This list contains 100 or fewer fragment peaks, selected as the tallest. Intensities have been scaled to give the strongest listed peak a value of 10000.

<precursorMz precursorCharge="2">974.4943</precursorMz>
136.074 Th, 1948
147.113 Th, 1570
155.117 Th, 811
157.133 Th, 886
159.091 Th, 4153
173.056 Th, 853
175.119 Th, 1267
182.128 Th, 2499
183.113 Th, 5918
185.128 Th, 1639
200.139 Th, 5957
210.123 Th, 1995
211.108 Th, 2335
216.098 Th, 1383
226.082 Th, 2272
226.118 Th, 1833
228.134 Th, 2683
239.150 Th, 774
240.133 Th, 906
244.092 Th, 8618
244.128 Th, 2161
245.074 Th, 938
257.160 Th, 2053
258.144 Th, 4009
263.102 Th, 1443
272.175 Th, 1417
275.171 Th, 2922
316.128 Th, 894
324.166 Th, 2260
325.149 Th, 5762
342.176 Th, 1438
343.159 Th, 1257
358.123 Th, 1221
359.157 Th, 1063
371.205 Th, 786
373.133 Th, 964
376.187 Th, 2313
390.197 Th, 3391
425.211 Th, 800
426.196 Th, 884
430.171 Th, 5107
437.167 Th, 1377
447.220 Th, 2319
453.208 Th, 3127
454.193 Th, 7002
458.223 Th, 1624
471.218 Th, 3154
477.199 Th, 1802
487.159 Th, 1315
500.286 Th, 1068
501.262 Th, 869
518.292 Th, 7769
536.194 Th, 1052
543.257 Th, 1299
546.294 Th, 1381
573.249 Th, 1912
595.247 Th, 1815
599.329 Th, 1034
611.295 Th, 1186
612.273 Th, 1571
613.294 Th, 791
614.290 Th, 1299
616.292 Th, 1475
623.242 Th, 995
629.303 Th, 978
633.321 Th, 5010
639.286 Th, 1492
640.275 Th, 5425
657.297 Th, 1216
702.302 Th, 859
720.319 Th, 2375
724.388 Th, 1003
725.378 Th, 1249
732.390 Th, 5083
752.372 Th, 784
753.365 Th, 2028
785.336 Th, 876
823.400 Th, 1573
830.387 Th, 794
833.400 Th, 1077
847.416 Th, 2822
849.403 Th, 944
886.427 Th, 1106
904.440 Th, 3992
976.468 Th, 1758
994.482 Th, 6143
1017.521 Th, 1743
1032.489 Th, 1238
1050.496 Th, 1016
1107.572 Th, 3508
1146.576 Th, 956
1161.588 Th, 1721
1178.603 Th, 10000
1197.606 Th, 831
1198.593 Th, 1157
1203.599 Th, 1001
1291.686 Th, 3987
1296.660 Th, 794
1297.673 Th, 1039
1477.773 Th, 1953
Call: QVNEWIALFDVDKDQK
Chance of being right: 0.99
Other candidates: n/a
Mods: none
Calculated monoisotopic mass: 1946.9738 Da
Cleavages seen: 14 of 15
From protein: Antigen Sm21.7 (SM21.7, P32070)
Species: Schistosoma mansoni
Precursor neutral mass: 1946.974 Da
Residues the ladder does not order: Q1-V2
Fragment assignments:
- 147.113: y1+ +K
- 275.171: y2+ +Q
- 390.197: y3+ +D
- 518.292: y4+ +K
- 633.321: y5+ +D
- 732.390: y6+ +V
- 847.416: y7+ +D
- 994.482: y8+ +F
- 1107.572: y9+ +L
- 1178.603: y10+ +A
- 1291.686: y11+ +I
- 1477.773: y12+ +W
- 228.134: b2+ +QV
- 342.176: b3+ +N
- 471.218: b4+ +E
- 657.297: b5+ +W
- 257.160: y2-H2O+
- 258.144: y2-NH3+
- 500.286: y4-H2O+
- 501.262: y4-NH3+
- 616.292: y5-NH3+
- 830.387: y7-NH3+
- 976.468: y8-H2O+
- 1161.588: y10-NH3+
- 210.123: b2-H2O+
- 211.108: b2-NH3+
- 324.166: b3-H2O+
- 325.149: b3-NH3+
- 453.208: b4-H2O+
- 454.193: b4-NH3+
- 639.286: b5-H2O+
- 640.275: b5-NH3+
- 752.372: b6-H2O+
- 1198.593: b10-H2O+
- 200.139: a2+
- 629.303: a5+
- 157.133: internal IA-CO
- 185.128: internal IA
- 216.098: internal NE-CO
- 226.082: internal NE-H2O
- 244.092: internal NE
- 244.128: internal DK
- 263.102: internal FD
- 316.128: internal EW
- 343.159: internal VNE
- 359.157: internal DKD
- 371.205: internal WIA
- 376.187: internal LFD
- 430.171: internal NEW
- 447.220: internal ALFD
- 458.223: internal DVDK
- 477.199: internal FDVD
- 543.257: internal NEWI
- 159.091: immonium W

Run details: This sample is of Schistosoma mansoni origin. Experimental condition: material: male posterior third (back end); time: adult, 45 days after mouse infection; sex: male. Proteolytic enzyme: trypsin.